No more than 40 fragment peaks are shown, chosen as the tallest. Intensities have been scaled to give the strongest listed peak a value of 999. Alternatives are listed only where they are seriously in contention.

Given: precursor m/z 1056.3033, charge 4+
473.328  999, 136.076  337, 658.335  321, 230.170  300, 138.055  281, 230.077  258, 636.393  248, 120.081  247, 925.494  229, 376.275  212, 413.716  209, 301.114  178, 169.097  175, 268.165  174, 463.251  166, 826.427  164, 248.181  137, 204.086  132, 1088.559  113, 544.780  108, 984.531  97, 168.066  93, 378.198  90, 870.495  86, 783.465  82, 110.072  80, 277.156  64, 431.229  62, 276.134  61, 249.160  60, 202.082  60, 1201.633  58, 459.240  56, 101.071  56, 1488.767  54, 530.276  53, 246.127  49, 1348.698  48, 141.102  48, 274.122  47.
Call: (tmt)-NDAQPAVYLFQPSPDQLHTGSASVVC(cam)LLNSFYPK(tmt)
Assignment confidence: 90%
Also possible: none in contention
Precursor mass error: +5.5 ppm; Share of listed intensity explained: 73%; Protein match: Ig-like domain-containing protein (A0A8I3NNP1); Position in protein: 116-149; Measured neutral mass: 4221.184 Da; Order not fixed by the main ion series: N1-D2, P5-A6, Q11-L28
Interpreted peaks: y1 at 376.275 | y2 at 473.328 | y3 at 636.393 | y4 at 783.465 | y5 at 870.495 | y6 at 984.531 | b2 at 459.240 | b3 at 530.276 | b4 at 658.335 | b6 at 826.427 | b7 at 925.494 | b8 at 1088.559 | b9 at 1201.633 | b10 at 1348.698 | internal PA-CO at 141.102 | internal PA at 169.097 | internal NS at 202.082 | internal C(cam)L-CO at 246.127 | internal YL-CO at 249.160 | internal PAV at 268.165 | internal C(cam)L at 274.122 | internal FQ at 276.134 | internal YL at 277.156 | internal PAVY at 431.229 | imm Q at 101.071 | imm H at 110.072 | imm F at 120.081 | imm Y at 136.076 | whole tag at 230.170

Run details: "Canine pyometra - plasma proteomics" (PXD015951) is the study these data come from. The material is from Canis lupus familiaris. Sample details: material: blood plasma. The peptides result from digestion with trypsin. Instrument of acquisition: Q Exactive Plus.